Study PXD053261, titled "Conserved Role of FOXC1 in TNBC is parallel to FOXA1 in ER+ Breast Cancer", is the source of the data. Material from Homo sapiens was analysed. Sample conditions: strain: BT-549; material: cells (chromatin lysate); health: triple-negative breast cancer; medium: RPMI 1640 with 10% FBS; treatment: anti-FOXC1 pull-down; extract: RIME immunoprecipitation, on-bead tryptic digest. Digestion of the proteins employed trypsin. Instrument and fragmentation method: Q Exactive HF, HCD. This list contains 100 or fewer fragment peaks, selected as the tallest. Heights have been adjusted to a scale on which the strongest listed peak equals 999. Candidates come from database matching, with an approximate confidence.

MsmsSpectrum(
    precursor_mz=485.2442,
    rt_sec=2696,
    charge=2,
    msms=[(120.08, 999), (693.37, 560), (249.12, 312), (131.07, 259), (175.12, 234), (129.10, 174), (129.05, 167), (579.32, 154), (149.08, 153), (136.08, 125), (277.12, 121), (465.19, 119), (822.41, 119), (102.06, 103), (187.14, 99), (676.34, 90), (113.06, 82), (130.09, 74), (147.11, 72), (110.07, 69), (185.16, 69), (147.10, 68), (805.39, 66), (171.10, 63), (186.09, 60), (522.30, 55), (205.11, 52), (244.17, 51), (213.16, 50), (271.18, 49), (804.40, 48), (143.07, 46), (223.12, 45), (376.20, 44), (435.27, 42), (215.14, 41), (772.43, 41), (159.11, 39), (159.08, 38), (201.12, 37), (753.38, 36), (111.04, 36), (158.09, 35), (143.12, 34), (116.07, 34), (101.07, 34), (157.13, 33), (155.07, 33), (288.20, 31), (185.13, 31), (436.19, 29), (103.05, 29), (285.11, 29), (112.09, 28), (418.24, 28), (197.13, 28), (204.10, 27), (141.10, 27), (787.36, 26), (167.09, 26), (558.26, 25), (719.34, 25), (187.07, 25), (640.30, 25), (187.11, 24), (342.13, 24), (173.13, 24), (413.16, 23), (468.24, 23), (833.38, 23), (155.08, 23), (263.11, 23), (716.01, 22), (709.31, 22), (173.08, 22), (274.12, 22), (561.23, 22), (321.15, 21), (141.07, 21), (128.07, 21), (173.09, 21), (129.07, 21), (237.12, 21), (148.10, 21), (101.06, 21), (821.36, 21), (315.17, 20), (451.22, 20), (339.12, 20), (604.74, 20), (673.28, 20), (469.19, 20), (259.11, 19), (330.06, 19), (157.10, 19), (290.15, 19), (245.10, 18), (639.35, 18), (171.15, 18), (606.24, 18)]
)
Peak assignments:
mz,ion
175.12,y1
288.20,y2
435.27,y3
522.30,y4
579.32,y5
693.37,y6
822.41,y7
277.12,b2
158.09,y1-NH3
271.18,y2-NH3
418.24,y3-NH3
676.34,y6-NH3
804.40,y7-H2O
805.39,y7-NH3
259.11,b2-H2O
249.12,a2
102.06,immonium E
112.09,immonium R-NH3
120.08,immonium F
Top candidate: FENGSFLR - 0.99
Formula: C44H64N12O13 | Calculated mass: 968.4716 Da | Matched intensity: 47% | Cleavages seen: 7 of 7